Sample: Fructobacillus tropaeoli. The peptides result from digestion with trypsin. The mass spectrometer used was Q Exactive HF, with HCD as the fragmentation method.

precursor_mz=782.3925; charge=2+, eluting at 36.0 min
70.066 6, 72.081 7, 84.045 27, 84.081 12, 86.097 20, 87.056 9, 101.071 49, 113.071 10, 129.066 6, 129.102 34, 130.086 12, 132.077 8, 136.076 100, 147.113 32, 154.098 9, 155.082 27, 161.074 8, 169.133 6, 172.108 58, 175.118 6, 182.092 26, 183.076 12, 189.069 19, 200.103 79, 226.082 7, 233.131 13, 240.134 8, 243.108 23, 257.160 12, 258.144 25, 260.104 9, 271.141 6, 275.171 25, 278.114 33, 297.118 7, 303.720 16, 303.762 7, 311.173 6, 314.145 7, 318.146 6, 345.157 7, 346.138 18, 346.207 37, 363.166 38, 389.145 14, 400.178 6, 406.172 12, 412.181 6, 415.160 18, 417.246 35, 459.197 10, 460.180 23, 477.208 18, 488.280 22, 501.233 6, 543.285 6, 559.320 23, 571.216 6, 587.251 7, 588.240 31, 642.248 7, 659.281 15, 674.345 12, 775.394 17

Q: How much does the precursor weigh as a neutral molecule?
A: From (m/z − 1.00728) × 2 we get 1562.770 Da.

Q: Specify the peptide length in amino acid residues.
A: Residues: 15.

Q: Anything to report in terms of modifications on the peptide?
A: No, none.

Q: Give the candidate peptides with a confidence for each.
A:
1. QAYNQALTDAAAAQK: high, 99%

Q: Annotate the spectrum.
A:
Q-NH3 immonium 84.045
K-NH3 immonium 84.081
L/I immonium 86.097
N immonium 87.056
a1 101.071
y1-H2O 129.102
y1-NH3 130.086
Y immonium 136.076
y1 147.113
a2 172.108
b2-H2O 182.092
b2-NH3 183.076
b2 200.103
int(NQ) 243.108
y2-H2O 257.160
y2-NH3 258.144
int(AAQ) 271.141
y2 275.171
int(YN) 278.114
int(NQA) 314.145
b3-H2O 345.157
b3-NH3 346.138
y3 346.207
b3 363.166
int(YNQ) 406.172
y4 417.246
b4-H2O 459.197
b4-NH3 460.180
b4 477.208
y5 488.280
y6 559.320
b5-H2O 587.251
b5-NH3 588.240
b6-NH3 659.281
y7 674.345
y8 775.394

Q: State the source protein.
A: Gram-positive cocci surface proteins LPxTG domain-containing protein (R53137_KAKDMLNK_01483, A0ABM9N162), residues 1422 to 1436.